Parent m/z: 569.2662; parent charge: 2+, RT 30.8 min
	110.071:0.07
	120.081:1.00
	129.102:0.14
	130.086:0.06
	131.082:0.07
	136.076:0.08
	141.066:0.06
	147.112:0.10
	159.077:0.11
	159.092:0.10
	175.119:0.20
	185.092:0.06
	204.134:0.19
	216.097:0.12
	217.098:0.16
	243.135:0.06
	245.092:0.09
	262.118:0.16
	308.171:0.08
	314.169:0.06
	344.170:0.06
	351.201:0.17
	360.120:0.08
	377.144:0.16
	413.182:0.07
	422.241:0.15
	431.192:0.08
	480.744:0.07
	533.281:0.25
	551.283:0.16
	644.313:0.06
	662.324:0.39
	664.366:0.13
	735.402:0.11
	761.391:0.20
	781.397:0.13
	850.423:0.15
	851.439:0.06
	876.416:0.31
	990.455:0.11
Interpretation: FNDVETAWR (high)
Mods: none
Calculated monoisotopic mass: 1136.5251 Da
Bond coverage: 6 of 8
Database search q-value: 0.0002
Neutral mass: 1136.518 Da
Residues the ladder does not order: T6-W8
Peak annotations: [(120.081, "immonium F"), (159.092, "immonium W"), (175.119, "y1"), (245.092, "b2-NH3"), (262.118, "b2"), (344.170, "y2-NH3"), (360.120, "b3-NH3"), (377.144, "b3"), (533.281, "y4"), (644.313, "y5-H2O"), (662.324, "y5"), (761.391, "y6"), (876.416, "y7"), (990.455, "y8")]

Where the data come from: The protease here was trypsin. Setup: Q Exactive, HCD.